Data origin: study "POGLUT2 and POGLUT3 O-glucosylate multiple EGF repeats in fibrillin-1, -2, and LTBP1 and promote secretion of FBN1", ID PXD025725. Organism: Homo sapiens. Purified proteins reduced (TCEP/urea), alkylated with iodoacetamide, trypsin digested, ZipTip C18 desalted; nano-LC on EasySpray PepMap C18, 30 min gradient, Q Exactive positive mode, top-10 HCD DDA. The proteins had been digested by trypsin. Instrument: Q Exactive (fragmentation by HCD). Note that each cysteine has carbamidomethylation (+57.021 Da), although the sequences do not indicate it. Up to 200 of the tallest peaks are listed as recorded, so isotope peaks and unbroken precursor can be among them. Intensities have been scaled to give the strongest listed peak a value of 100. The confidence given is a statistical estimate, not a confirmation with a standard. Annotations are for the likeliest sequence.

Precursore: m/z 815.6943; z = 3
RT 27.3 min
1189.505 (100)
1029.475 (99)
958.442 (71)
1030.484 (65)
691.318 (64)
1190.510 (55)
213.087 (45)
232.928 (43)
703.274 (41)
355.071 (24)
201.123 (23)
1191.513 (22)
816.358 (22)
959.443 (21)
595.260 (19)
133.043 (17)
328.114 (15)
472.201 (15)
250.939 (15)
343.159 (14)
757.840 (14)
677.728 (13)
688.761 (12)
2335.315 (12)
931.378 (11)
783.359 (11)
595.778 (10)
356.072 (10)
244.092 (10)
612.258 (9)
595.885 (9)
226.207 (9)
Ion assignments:
  691.318 y(5)
  958.442 y(8) +N[-17.0265]GI
  1029.475 y(9) +A
  1189.505 y(10) +C
  595.260 y(10)^2+
  757.840 y(13)^2+ +PDI
  343.159 b(3) +DIN
  472.201 b(4) +E
  703.274 b(6) +CA
  931.378 b(8) +LD
  201.123 a(2)
  213.087 int. DP
  244.092 int. NE
  328.114 int. DPD
  133.043 immonium C(cam)
  959.443 y(8) iso1
  1030.484 y(9) iso1
  1190.510 y(10) iso1
  1191.513 y(10) iso2
Rank 1: DINECALDPDICAN[-17.0265]GICENLR [40%] or none of these [60%]
Observed mass: 2444.061 Da